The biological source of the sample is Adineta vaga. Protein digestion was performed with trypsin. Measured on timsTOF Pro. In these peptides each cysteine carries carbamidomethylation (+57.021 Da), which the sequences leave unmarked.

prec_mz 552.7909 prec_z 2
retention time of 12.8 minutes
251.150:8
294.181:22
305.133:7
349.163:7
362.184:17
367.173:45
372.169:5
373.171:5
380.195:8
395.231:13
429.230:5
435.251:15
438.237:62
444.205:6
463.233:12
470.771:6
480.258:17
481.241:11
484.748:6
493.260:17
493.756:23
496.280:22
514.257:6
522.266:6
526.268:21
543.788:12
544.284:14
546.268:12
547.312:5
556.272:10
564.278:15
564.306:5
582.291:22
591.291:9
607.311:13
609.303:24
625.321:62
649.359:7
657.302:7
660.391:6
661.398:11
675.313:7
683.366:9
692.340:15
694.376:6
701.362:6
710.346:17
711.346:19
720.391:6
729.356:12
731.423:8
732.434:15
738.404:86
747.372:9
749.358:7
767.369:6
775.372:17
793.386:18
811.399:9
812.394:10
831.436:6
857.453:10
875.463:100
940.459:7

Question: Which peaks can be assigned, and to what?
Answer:
ion	m/z
y2 +FK	294.181
y3 +T	395.231
y4 +T	496.280
y5 +E	625.321
y6 +L	738.404
y7 +H	875.463
y7++	438.237
b3 +TQH	367.173
b4 +L	480.258
b5 +E	609.303
b6 +T	710.346
b7 +T	811.399
y5-H2O	607.311
y6-H2O	720.391
y7-H2O	857.453
y7-H2O++	429.230
y8-H2O++	493.260
y8-NH3++	493.756
b3-H2O	349.163
b4-NH3	463.233
b5-H2O	591.291
b6-H2O	692.340
b7-H2O	793.386
b8-H2O	940.459
precursor-H2O++	543.788
int(HL)	251.150
int(HLE-H2O)	362.184
int(HLE)	380.195
int(HLET)	481.241

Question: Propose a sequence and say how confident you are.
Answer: TQHLETTFK - high

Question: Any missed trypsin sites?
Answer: No missed cleavages.

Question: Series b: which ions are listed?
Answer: b3, b4, b5, b6 and b7.

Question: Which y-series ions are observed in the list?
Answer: y2, y3, y4, y5, y6 and y7.